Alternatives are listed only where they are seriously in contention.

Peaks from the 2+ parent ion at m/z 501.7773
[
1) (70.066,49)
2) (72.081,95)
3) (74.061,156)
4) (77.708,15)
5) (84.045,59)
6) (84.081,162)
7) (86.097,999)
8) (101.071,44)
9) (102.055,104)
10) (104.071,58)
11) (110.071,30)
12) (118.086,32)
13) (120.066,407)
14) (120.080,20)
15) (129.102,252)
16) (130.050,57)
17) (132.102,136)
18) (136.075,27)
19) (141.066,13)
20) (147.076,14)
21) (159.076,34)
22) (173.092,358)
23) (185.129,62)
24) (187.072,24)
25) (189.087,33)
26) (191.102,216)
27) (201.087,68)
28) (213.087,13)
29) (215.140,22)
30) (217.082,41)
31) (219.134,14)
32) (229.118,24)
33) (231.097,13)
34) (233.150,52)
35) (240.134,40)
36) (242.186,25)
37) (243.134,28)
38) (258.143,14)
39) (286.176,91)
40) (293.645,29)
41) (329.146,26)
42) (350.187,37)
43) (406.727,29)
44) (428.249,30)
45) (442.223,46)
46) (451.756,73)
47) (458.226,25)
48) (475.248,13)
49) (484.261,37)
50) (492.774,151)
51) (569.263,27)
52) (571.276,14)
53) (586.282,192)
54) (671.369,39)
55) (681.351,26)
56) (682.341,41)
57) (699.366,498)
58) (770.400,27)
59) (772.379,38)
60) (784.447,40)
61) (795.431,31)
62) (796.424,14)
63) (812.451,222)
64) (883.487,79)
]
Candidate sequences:
* KEAEQILAT - 99%
Monoisotopic mass: 1001.5393 Da; Taxon: Homo sapiens; Neutral mass: 1001.540 Da; Residues the ladder does not order: K1-E2, A3-E4
Explained peaks:
ion	m/z
y1	120.066
y2	191.102
b2	258.143
b4	458.226
b5	586.282
b5^2+	293.645
b6	699.366
b6^2+	350.187
b7	812.451
b7^2+	406.727
b8	883.487
y1-18	102.055
y2-18	173.092
y3-18	286.176
b2-18	240.134
b6-18	681.351
b6-17	682.341
b7-17	795.431
a6	671.369
p-18^2+	492.774
LA internal	185.129
EA internal	201.087
AEQ internal	329.146
immonium T	74.061
immonium E-18	84.045
immonium K-17	84.081
immonium L/I	86.097
immonium Q	101.071

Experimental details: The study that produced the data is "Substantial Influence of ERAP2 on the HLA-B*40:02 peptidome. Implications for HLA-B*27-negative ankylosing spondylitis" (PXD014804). The sample derives from Homo sapiens. Recorded for this sample: strain: HMy2.C1R transfected with HLA-B*40:02; material: B lymphoblastoid cells; extract: HLA class I-bound peptides (W6/32 immunoaffinity, acid elution). No protease digestion was performed before the peptides were measured. The instrument in this experiment was Q Exactive; ions were fragmented by HCD.